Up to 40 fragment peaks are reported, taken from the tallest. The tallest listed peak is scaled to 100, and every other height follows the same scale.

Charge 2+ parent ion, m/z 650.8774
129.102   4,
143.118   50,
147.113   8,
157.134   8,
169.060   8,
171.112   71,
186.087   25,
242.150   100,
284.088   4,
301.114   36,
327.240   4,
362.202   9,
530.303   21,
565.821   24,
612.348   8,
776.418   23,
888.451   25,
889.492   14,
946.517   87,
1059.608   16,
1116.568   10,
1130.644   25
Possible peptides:
1) AVALGIEDAVSKK 0.99
Modifications: none | Elemental formula: C57H101N15O19 | Monoisotopic mass: 1299.7398 Da | Cleavages seen: 6 of 12 | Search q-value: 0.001 | Protein match: Peptidyl-prolyl cis-trans isomerase (fklB-II, Q88M60) | Residues: 60-72 | Residues the ladder does not order: A1-V2, E7-K12
Fragment ions:
- y(1)-H2O, 129.10
- a(2), 143.12
- y(1), 147.11
- b(2), 171.11
- b(3), 242.15
- y(10)^2, 530.30
- y(11)^2, 565.82
- y(7), 776.42
- y(8), 889.49
- y(9), 946.52
- y(10), 1059.61
- y(11), 1130.64

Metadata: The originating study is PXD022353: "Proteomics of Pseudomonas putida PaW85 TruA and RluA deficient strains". This sample is of Pseudomonas putida KT2440 origin. Recorded for this sample: strain: PaW85 (KT2440 isogenic); material: whole cells; genotype: wild type; medium: M9 glucose + casamino acids; time: mid-log phase. The digest was prepared with trypsin. The peptides were measured on LTQ Orbitrap XL.